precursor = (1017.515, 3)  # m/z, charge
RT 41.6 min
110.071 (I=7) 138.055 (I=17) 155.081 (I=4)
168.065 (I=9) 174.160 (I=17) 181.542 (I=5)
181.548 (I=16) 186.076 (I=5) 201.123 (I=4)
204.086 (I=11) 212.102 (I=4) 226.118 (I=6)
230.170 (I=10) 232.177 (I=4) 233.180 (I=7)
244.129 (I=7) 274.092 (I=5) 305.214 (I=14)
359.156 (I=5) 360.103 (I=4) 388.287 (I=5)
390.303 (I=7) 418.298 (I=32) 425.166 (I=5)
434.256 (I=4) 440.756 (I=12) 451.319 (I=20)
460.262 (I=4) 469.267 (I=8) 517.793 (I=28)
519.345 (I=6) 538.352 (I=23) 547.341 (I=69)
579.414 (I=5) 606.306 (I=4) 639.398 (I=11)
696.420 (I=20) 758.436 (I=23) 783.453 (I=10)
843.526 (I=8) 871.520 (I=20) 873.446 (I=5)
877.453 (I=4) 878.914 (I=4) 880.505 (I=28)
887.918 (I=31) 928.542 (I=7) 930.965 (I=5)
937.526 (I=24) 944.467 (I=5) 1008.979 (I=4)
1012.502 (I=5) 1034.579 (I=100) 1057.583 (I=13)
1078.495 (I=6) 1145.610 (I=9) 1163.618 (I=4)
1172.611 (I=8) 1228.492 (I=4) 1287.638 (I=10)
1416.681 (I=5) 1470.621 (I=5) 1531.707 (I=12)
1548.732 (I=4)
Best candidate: LEPNLGEDDEDK(+304.21)DLEPGPSGTSK(+304.21) - probable, 90%
Elemental formula: C117[13C]14H210N28[15N]4O50; Monoisotopic mass: 3049.5225 Da; Share of listed intensity explained: 47%; From protein: Symplekin (Sympk, Q80X82); Taxon: Mus musculus; Residues whose order the peaks leave open: L1-D13
Labelled peaks:
y1	451.319
y2	538.352
y3	639.398
y4	696.420
y5	783.453
y6	880.505
y6²⁺	440.756
y7	937.526
y7²⁺	469.267
y8	1034.579
y8²⁺	517.793
y9	1163.618
b13²⁺	887.918
b14²⁺	944.467
b15²⁺	1008.979
y7-H2O²⁺	460.262
y9-H2O	1145.610
b13-H2O²⁺	878.914
PG internal	155.081
PN internal	212.102
EDD internal	360.103
whole tag	305.214

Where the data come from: The sample is from Mus musculus. Recorded for this sample: material: cerebellum; tmt mix: wild type and Fmr1 knockout. Digested with trypsin. Instrument and fragmentation method: Orbitrap Eclipse, HCD.